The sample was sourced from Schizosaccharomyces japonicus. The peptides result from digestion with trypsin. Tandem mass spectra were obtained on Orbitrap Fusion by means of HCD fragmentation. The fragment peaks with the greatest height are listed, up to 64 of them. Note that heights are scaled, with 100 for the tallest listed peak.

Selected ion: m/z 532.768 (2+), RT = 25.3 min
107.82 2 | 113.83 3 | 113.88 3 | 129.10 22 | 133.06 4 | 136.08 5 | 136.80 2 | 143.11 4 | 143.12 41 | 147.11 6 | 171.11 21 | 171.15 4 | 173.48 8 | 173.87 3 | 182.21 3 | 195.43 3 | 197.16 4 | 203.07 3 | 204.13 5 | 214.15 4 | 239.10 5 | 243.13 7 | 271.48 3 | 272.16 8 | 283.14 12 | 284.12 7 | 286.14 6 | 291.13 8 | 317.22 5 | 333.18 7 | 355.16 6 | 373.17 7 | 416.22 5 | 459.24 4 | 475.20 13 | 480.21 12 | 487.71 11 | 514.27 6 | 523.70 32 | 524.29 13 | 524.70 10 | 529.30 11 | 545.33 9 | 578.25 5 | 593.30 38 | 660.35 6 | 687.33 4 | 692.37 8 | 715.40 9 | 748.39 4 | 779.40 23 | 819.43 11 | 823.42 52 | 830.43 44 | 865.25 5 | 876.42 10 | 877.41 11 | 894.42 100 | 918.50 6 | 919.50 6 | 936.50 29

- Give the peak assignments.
  147.11 y1 +K, 204.13 y2 +G, 333.18 y3 +E, 480.21 y4 +M[+15.9949], 593.30 y5 +L, 692.37 y6 +V, 779.40 y7 +S, 894.42 y8 +D, 171.11 b2 +AV, 286.14 b3 +D, 373.17 b4 +S, 129.10 y1-H2O, 529.30 y5-CH4SO, 715.40 y7-CH4SO, 830.43 y8-CH4SO, 876.42 y8-H2O, 877.41 y8-NH3, 355.16 b4-H2O, 143.12 a2, 203.07 internal-DS

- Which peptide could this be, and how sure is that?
  AVDSVLM[+15.9949]EGK [99%]
Likely interfering peptide: KLYDVEAVK, charge 2, m/z 532.80; its peaks: 317.22 y3, 545.33 y5, 660.35 y6, 748.39 b6, 819.43 b7, 823.42 y7, 936.50 y8